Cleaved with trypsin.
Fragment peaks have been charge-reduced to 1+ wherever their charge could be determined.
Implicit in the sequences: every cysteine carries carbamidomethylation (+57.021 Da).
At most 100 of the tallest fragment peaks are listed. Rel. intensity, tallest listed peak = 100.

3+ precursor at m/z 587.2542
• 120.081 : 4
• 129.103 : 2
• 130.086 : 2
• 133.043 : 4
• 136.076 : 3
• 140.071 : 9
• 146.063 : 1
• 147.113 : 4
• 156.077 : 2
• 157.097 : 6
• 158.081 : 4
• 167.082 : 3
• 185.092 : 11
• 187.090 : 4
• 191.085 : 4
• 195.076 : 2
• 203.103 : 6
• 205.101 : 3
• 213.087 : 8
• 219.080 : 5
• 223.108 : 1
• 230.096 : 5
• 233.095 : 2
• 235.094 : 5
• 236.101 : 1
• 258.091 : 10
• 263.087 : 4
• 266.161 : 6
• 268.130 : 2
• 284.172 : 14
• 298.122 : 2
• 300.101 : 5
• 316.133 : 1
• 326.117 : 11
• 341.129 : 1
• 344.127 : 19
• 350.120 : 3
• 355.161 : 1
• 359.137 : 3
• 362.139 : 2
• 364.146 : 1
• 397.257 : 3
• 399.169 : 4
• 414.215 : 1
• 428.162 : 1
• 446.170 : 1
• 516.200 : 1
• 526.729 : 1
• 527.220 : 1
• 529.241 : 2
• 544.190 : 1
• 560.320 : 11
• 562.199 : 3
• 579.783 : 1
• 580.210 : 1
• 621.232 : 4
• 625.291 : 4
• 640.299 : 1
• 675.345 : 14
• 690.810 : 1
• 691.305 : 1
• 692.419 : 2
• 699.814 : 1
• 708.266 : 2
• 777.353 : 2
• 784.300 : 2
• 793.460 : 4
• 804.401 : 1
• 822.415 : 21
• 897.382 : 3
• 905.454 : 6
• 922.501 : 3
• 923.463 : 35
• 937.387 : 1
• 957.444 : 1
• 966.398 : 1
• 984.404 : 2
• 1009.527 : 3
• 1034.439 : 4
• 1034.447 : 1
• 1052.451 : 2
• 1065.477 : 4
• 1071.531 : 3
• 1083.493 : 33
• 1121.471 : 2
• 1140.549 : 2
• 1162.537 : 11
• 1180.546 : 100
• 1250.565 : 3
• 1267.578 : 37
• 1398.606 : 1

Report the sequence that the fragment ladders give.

The precursor is at m/z 587.2542, its charge is 3+, and its neutral mass is 1758.741 Da.

y ladder, starting at 19.018 for water plus a proton, read from the C-terminus:
y1 147.113: +128.095 = K
y2 284.172: +137.059 = H
y3 397.257: +113.085 = L/I
y4 560.320: +163.063 = Y
y5 675.345: +115.025 = D
y6 822.415: +147.070 = F
y7 923.463: +101.048 = T
y8 1083.493: +160.030 = C(+57.02)
y9 1180.546: +97.053 = P
y10 1267.578: +87.032 = S
From the end of the y ladder to the whole peptide (MH+): 492.17 = unidentified residues

b series read N-terminus first; origin at a proton (1.007):
b? 362.139: +361.132 = unidentified residues
b? 580.210: +218.071 = maybe A + M(+15.99), or M + S; order not shown

b 362.139 plus y 1267.578 differs from the neutral mass plus two protons by 131.04 = M

Combined: [361.132 Da]MSPCTFDYLHK. These steps give only the mass of each gap. Mass does not tell L from I, so L stands for either.

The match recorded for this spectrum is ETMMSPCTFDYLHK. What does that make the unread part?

The gap of 361.132 is ETM, calculated 361.131.
Calculated mass 1758.742 Da; observed 1758.741 Da.

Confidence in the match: near certain, 99%
Assignments:
120.081 imm(F)
129.103 y1-H2O
130.086 y1-NH3
133.043 imm(C(cam))
136.076 imm(Y)
147.113 y1
157.097 int. SP-CO
167.082 int. SP-H2O
185.092 int. SP
191.085 int. MS-CO
203.103 a2
205.101 int. TM-CO
213.087 b2-H2O
219.080 int. MS
230.096 int. PC-CO
233.095 int. TM
235.094 int. MM-CO
258.091 int. PC
263.087 int. MM
266.161 y2-H2O
284.172 y2
298.122 int. MSP-H2O
316.133 int. MSP
341.129 int. PCT-H2O
344.127 b3-H2O
350.120 int. MMS
359.137 int. PCT
362.139 b3
397.257 y3
414.215 int. YLH
446.170 int. SPCT
529.241 int. DYLH
560.320 y4
562.199 b5-H2O
580.210 b5
621.232 int. PCTFD
625.291 y10-H2O(2+)
675.345 y5
690.810 y11-H2O(2+)
691.305 y11-NH3(2+)
699.814 y11(2+)
784.300 int. PCTFDY
804.401 y6-H2O
822.415 y6
905.454 y7-H2O
923.463 y7
1065.477 y8-H2O
1083.493 y8
1162.537 y9-H2O
1180.546 y9
1267.578 y10